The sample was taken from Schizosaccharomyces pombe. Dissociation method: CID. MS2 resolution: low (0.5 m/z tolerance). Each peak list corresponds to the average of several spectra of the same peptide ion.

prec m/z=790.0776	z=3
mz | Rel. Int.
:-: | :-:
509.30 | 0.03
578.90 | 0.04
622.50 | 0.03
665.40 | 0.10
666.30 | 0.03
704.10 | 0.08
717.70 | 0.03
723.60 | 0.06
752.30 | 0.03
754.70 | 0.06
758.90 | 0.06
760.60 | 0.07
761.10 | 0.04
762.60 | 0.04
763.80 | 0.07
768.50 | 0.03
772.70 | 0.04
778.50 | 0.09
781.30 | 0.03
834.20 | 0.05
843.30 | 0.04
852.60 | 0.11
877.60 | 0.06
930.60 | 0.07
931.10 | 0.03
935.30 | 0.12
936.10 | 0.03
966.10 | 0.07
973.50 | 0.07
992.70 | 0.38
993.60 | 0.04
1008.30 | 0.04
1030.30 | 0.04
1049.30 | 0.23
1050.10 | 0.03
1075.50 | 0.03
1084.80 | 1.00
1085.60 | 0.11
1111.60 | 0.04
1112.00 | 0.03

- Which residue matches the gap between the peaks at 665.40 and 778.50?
  A difference of 113.10 is observed; it matches leucine or isoleucine (L/I), residue mass 113.08.

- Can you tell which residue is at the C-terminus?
  Lysine, K.

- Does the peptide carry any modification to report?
  None.

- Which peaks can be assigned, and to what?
  509.30 -> y4, 578.90 -> y10++, 622.50 -> y11++, 665.40 -> y6, 666.30 -> y6 isotope, 704.10 -> y12++, 778.50 -> y7, 834.20 -> y14++, 852.60 -> b15++, 877.60 -> y15++, 930.60 -> b17++, 935.30 -> y16++, 966.10 -> b18++, 992.70 -> y17++, 1049.30 -> y18++, 1084.80 -> y19++, 1111.60 -> b20++

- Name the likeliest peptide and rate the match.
  SIALDDSFIYSHIQLGVAQYK (firm)

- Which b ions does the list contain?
  b15, b17, b18 and b20.

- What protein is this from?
  Probable mitochondrial import receptor subunit tom70 (tom70, O14217), residues 441 to 461.

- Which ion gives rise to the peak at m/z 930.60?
  The ion b17++ accounts for m/z 930.60: the first 17 residues (SIALDDSFIYSHIQLGV), charge 2+.

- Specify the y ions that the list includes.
  y4, y6, y7, y10, y11, y12, y14, y15, y16, y17, y18 and y19.